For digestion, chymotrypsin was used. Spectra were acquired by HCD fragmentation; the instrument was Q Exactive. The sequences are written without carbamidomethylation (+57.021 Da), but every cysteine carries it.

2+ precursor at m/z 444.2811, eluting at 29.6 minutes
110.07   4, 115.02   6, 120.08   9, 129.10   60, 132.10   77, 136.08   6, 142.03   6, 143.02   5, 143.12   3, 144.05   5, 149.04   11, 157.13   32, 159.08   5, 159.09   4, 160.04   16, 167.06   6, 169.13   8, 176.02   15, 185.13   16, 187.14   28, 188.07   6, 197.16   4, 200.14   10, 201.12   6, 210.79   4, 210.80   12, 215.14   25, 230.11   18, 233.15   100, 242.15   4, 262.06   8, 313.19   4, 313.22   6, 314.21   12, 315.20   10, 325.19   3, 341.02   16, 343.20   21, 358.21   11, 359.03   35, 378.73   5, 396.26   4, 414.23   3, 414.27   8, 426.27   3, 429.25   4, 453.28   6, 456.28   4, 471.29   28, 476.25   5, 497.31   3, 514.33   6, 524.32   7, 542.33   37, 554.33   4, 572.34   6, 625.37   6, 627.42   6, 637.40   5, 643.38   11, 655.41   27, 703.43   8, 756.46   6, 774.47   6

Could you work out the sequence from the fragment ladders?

The precursor has m/z 444.2811 and charge 2+, which gives a neutral mass of 886.548 Da.

y fragments, read from the C-terminus, starting with one water and one proton (19.018):
y1 132.10: +113.08 = L/I
y2 233.15: +101.05 = T
y ion 703.43: +470.28 = a gap (residues unknown)
y ion 774.47: +71.04 = A
Mass difference, last y ion to MH+: 113.08 = L/I

Series: b; read from: N-terminus; start: a proton (1.007):
b2 185.13: +184.12 = possibly A + L/I
b3 313.22: +128.09 = K
b4 414.27: +101.05 = T
b5 471.29: +57.02 = G
b6 542.33: +71.04 = A
b7 655.41: +113.08 = L/I
b8 756.46: +101.05 = T
MH+ - H2O - last b ion: 113.08 = L/I

Peptide match LAKTGAITL; calc. mass 886.549 Da. Note that the steps do not separate L from I.

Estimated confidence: very high
Fragment assignments: y1 (132.10), a2 (157.13), int. TG (159.08), b2 (185.13), int. AK (200.14), y2-H2O (215.14), int. TGA (230.11), y2 (233.15), int. GAI (242.15), b3 (313.22), int. TGAI (343.20), int. AKTG (358.21), b8²⁺ (378.73), b4-H2O (396.26), b4 (414.27), b5-H2O (453.28), y5-H2O (456.28), b5 (471.29), a6 (514.33), b6-H2O (524.32), b6 (542.33), a7 (627.42), b7-H2O (637.40), b7 (655.41), y7 (703.43), b8 (756.46), y8 (774.47)